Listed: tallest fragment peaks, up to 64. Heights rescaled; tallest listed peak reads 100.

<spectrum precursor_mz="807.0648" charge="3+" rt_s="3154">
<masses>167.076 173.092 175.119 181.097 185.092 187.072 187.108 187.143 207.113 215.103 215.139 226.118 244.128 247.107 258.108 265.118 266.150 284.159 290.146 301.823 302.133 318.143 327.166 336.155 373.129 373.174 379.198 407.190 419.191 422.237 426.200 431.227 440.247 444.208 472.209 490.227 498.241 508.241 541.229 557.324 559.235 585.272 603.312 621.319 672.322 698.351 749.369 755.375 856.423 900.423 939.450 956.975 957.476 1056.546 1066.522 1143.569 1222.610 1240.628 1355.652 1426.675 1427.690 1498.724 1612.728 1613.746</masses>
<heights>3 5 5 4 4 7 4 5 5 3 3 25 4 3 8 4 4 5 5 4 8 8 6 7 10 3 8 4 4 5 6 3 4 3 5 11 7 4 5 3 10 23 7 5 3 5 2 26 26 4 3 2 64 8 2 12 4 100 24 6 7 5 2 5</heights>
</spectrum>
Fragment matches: y1 +R = 175.119 | y2 +D = 290.146 | y4 +AH = 498.241 | y5 +S = 585.272 | y6 +I = 698.351 | y7 +G = 755.375 | y8 +T = 856.423 | y9 +T = 957.476 | y10 +V = 1056.546 | y11 +S = 1143.569 | y12 +P = 1240.628 | y13 +D = 1355.652 | y14 +A = 1426.675 | y15^2 +A = 749.369 | y16 +D = 1612.728 | b2 +AT = 173.092 | b3 +A = 244.128 | b4 +Y = 407.190 | b5 +T = 508.241 | b6 +I = 621.319 | y9-H2O = 939.450 | y12-H2O = 1222.610 | b3-H2O = 226.118 | b5-H2O = 490.227 | b6-H2O = 603.312 | a4 = 379.198 | PS internal = 185.092 | DA internal = 187.072 | SV internal = 187.108 | TI-CO internal = 187.143 | VD internal = 215.103 | TI internal = 215.139 | YT-H2O internal = 247.107 | DAA internal = 258.108 | YT internal = 265.118 | PSV-H2O internal = 266.150 | PSV internal = 284.159 | SVD internal = 302.133 | TAY-H2O internal = 318.143 | TAY internal = 336.155 | SVDA internal = 373.174
Best hit: ATAYTISVDAADPSVTTGISAHDR, probability 99%
Molecular formula: C102H163N29O39 | Error: +2.6 ppm | Matched intensity: 81% | Protein's organism: Sordaria macrospora | Observed mass: 2418.173 Da | Stretches of unproven order: A1-T2, S7-V8, A21-H22

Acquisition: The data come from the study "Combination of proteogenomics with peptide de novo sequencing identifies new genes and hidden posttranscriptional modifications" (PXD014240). In terms of species, the sample is from Sordaria macrospora. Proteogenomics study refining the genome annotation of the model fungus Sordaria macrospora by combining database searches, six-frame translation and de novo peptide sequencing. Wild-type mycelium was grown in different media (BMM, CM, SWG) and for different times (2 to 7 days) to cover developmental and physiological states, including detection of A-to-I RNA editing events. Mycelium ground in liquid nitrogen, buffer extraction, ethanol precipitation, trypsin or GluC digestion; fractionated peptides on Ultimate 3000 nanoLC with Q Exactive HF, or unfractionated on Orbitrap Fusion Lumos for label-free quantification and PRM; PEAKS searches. Experimental condition: strain: R19027 (wild type); genotype: wild type; genome: PRJNA391581; material: mycelium; time: 7 days; medium: BMM liquid medium; method: trypsin digestion, pH 8. Digestion: trypsin.